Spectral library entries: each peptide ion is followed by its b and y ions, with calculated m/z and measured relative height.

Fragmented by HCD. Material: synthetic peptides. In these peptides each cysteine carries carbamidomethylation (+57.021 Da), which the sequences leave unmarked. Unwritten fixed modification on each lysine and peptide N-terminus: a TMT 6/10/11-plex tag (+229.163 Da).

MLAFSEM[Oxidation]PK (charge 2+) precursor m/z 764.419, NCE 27
```
- 361.21 = 69% (b1)
- 376.28 = 12% (y1)
- 473.33 = 100% (y2)
- 474.29 = 53% (b2)
- 545.33 = 59% (b3)
- 584.32 = 2% (y8^2)
- 620.36 = 19% (y3)
- 692.40 = 32% (b4)
- 749.41 = 12% (y4)
- 779.43 = 15% (b5)
- 836.44 = 18% (y5)
- 908.47 = 23% (b6)
- 983.51 = 13% (y6)
- 1054.54 = 13% (y7)
- 1055.51 = 19% (b7)
- 1167.63 = 8% (y8)
```

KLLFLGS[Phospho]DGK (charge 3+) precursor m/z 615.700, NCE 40
```
- 294.22 = 26% (b1^2)
- 350.76 = 52% (b2^2)
- 376.28 = 33% (y1)
- 407.30 = 100% (b3^2)
- 433.30 = 72% (y2)
- 480.84 = 74% (b4^2)
- 537.38 = 33% (b5^2)
- 548.32 = 14% (y3)
- 565.89 = 13% (b6^2)
- 587.43 = 10% (b1)
- 700.51 = 8% (b2)
- 813.60 = 11% (b3)
- 960.66 = 8% (b4)
```

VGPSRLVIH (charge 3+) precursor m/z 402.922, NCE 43
```
- 156.08 = 100% (y1)
- 269.16 = 6% (y2)
- 329.24 = 21% (b1)
- 363.73 = 93% (b5^2)
- 386.26 = 46% (b2)
- 420.27 = 13% (b6^2)
- 469.80 = 6% (b7^2)
- 483.31 = 4% (b3)
- 526.34 = 1% (b8^2)
- 570.34 = 18% (b4)
- 726.45 = 3% (b5)
- 821.50 = 3% (y7)
- 839.53 = 3% (b6)
- 878.52 = 4% (y8)
- 938.60 = 2% (b7)
```

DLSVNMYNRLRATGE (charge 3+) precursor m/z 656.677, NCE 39
```
- 148.06 = 34% (y1)
- 205.08 = 25% (y2)
- 306.13 = 6% (y3)
- 345.20 = 81% (b1)
- 401.73 = 4% (y7^2)
- 458.28 = 42% (b2)
- 533.27 = 11% (y5)
- 540.28 = 4% (y9^2)
- 545.31 = 100% (b3)
- 605.80 = 5% (y10^2)
- 644.38 = 52% (b4)
- 646.35 = 22% (y6)
- 661.84 = 13% (b9^2)
- 662.82 = 5% (y11^2)
- 712.36 = 4% (y12^2)
- 718.38 = 7% (b10^2)
- 755.88 = 6% (y13^2)
- 758.42 = 74% (b5)
- 802.45 = 8% (y7)
- 812.42 = 41% (y14^2)
- 889.47 = 15% (b6)
```

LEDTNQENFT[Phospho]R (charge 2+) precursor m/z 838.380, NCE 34
```
- 175.12 = 54% (y1)
- 343.25 = 43% (b1)
- 472.30 = 36% (b2)
- 587.32 = 100% (b3)
- 688.37 = 20% (b4)
- 802.41 = 24% (b5)
- 930.47 = 21% (b6)
- 1059.52 = 33% (b7)
- 1173.56 = 16% (b8)
- 1320.63 = 8% (b9)
```